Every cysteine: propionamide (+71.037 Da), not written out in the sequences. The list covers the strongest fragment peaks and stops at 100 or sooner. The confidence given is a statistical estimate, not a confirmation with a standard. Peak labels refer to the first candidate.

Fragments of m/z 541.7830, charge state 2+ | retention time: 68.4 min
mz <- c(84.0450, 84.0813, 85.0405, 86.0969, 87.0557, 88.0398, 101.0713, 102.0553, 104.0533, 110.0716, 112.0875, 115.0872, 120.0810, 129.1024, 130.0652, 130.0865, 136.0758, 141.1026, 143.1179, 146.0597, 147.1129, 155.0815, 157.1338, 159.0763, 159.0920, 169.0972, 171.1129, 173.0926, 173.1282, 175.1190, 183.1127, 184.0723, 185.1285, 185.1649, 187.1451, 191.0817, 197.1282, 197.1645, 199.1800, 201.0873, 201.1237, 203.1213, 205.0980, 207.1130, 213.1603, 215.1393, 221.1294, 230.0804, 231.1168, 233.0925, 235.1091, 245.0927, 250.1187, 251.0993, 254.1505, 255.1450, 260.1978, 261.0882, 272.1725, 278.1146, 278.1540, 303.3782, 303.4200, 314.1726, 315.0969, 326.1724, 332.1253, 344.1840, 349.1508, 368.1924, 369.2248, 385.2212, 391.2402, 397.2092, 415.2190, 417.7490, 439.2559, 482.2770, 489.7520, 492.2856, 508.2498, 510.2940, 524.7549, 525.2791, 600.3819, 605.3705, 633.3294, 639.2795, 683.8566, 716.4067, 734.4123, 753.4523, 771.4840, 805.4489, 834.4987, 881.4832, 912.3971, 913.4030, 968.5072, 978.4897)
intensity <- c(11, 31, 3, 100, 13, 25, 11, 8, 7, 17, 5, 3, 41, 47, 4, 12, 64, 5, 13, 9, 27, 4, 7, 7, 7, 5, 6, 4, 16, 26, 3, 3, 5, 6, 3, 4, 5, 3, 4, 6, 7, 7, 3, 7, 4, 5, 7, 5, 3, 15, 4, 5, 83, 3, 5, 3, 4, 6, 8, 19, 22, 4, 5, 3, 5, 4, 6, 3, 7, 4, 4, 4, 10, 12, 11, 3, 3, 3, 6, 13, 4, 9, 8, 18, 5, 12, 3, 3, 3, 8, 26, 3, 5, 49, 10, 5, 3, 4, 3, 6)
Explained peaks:
E-18 immonium: 84.0450
K-17 immonium: 84.0813
L/I immonium: 86.0969
a1: 87.0557
E immonium: 102.0553
M immonium: 104.0533
y1-18: 129.1024
y1-17: 130.0865
Y immonium: 136.0758
y1: 147.1129
int AE-28: 173.0926
int LT-28: 187.1451
int LT-18: 197.1282
int AE: 201.0873
int YA-28: 207.1130
int LT: 215.1393
int YA: 235.1091
a2: 250.1187
b2-17: 261.0882
b2: 278.1146
y2: 278.1540
int AEL: 314.1726
int ELT-18: 326.1724
b3-17: 332.1253
int ELT: 344.1840
b3: 349.1508
y3: 391.2402
int AELT: 415.2190
y4: 492.2856
y5: 605.3705
y6-18: 716.4067
y6: 734.4123
y7: 805.4489
y8: 968.5072
Putative peptide: NYAELTIMK [confident, 99%]
Formula: C48H79N11O15S
Precursor error: +3.4 ppm
Matched intensity: 58%
Bond coverage: 8 of 8
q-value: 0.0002
Protein: CLIP-associating protein 1 (CLASP1, Q7Z460)
Residues: 1383-1391
Taxon: Homo sapiens
Measured neutral mass: 1081.551 Da
Stretches of unproven order: none

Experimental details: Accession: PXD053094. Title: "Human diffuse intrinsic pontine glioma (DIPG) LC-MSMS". This sample is of Homo sapiens origin. Sample details: material: anti-Flag immunoprecipitate from whole-cell lysate; extract: Flag affinity pull-down, SDS-PAGE gel bands. Digestion was done with trypsin. Spectra were recorded on Q Exactive HF using HCD fragmentation.